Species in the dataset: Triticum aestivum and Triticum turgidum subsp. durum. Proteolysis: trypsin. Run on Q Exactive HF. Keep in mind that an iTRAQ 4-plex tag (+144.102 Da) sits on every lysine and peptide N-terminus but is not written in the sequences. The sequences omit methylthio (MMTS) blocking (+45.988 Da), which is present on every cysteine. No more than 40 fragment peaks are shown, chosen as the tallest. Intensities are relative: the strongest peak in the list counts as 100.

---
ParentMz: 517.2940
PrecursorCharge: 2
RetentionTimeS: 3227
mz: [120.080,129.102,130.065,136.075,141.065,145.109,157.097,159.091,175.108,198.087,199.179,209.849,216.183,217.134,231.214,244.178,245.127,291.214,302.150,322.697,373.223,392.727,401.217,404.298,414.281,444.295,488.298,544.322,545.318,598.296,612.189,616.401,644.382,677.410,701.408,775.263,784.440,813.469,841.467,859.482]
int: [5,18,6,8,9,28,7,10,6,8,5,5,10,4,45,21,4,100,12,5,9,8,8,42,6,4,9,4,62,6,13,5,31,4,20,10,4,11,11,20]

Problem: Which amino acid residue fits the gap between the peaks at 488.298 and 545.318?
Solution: For a gap of 57.020, the match is glycine (G), with residue mass 57.021.

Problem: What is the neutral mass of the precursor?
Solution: M = (m/z − 1.00728) × 2 = 1032.573 Da.

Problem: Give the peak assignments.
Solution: {"y2": 175.108, "b1": 244.178, "b3": 488.298, "b4": 545.318, "b5": 644.382, "b6": 701.408, "b8": 859.482, "y2-H2O": 157.097, "b7-H2O": 784.440, "b8-H2O": 841.467, "a1": 216.183, "int(PFG)": 302.150, "int(PFGV)": 401.217, "immonium F": 120.080, "tag ion": 145.109}

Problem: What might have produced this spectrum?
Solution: VPFGVGTGVG
Assignment confidence: secure